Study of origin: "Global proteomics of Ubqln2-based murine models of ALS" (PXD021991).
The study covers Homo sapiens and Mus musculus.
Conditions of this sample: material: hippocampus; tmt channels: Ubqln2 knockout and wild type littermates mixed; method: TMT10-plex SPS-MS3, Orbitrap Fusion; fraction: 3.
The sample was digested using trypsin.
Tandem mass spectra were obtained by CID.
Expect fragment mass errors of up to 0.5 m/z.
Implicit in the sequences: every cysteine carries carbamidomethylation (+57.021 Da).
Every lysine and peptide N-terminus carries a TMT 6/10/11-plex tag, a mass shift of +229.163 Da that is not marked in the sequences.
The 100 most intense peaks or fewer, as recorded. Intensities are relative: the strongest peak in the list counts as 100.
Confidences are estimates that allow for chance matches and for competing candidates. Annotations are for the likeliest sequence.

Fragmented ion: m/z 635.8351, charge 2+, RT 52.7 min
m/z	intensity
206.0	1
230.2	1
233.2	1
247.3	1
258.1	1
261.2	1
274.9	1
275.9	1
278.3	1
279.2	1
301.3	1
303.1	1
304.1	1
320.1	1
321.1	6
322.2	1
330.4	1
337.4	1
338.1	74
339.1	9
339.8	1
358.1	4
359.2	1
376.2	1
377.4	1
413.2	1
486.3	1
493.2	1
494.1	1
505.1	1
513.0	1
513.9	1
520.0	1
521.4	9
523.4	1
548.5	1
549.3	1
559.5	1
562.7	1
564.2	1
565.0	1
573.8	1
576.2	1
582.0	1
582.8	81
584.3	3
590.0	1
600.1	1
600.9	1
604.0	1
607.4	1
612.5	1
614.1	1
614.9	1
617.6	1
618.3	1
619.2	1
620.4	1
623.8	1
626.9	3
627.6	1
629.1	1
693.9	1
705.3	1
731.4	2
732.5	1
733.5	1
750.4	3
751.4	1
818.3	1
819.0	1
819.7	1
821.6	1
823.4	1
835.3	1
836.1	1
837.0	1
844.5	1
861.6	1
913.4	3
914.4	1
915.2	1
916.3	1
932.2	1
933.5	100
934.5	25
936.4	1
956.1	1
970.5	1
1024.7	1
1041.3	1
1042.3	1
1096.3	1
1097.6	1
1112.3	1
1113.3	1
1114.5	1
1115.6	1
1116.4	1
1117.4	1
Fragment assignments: y2-NH3 = 321.1 | y2 = 338.1 | b1 = 358.1 | b1 isotope = 359.2 | b2 = 521.4 | parent-H2O 2+ = 626.9 | b4 = 731.4 | b4 isotope = 732.5 | y6 = 750.4 | y6 isotope = 751.4 | y7 = 913.4 | y7 isotope = 914.4 | b6 = 933.5 | b6 isotope = 934.5
Match: QYPLSDYR
Match probability: 0.99
Formula: C55[13C]4H88N13[15N]O17 | Monoisotopic mass: 1269.6556 Da | Matched intensity: 63% | Cleavages seen: 4 of 7 | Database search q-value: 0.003 | Observed mass: 1269.656 Da | Residues whose order the peaks leave open: P3-L4, S5-D6, Y7-R8